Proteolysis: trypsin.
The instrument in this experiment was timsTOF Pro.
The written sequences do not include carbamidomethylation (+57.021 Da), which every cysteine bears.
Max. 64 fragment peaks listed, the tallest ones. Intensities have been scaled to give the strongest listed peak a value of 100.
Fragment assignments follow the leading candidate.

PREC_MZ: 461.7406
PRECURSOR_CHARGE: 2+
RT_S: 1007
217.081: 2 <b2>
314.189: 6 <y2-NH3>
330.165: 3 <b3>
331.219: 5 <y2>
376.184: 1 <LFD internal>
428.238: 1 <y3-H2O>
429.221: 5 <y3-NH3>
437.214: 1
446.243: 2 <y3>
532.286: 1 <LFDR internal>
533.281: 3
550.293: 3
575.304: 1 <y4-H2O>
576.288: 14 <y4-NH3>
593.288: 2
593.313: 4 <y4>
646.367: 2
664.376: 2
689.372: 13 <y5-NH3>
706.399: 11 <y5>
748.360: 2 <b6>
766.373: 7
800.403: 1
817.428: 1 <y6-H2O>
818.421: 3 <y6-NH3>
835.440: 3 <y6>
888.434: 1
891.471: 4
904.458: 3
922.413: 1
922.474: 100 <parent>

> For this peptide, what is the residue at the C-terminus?
Arginine, symbol R.

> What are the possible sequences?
{"SELFDRR": 0.99}